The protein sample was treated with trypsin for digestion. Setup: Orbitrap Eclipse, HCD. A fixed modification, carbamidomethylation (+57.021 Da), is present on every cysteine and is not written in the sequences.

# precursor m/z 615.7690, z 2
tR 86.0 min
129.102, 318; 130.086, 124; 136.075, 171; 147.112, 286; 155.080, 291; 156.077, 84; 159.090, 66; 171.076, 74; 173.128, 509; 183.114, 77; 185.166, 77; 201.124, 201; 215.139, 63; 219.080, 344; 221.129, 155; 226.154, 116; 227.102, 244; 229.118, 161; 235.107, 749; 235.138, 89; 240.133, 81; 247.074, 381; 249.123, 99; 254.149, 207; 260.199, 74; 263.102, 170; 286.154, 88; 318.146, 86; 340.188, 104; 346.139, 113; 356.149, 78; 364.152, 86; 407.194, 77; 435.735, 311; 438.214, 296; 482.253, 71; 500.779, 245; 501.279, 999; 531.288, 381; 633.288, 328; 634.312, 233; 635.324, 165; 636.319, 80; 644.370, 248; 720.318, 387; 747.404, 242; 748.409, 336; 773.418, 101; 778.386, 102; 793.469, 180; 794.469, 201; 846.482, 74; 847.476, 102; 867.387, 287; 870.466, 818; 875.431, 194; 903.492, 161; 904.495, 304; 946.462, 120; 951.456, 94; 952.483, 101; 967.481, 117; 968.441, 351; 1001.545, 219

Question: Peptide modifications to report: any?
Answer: None to report.

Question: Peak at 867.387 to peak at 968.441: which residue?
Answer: Subtraction gives 101.054, which matches the residue mass of threonine (T) (101.048).

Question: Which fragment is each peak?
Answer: y1 147.112 | y3 407.194 | y5 633.288 | y6 720.318 | y7 867.387 | y8 968.441 | b2 263.102 | b3 364.152 | y1-18 129.102 | y1-17 130.086 | b3-18 346.139 | a2 235.107

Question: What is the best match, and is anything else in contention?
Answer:
1. DFTFSPEEMK - high, 99%

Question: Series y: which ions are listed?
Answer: y1, y3, y5, y6, y7 and y8.

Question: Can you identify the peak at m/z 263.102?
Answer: The peak at m/z 263.102 is the ion b2, which here means the first 2 residues (DF), charge 1+.

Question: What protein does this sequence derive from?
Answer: Aldo-keto reductase family 1 member A1 (AKR1A1, O70473), residues 277 to 286.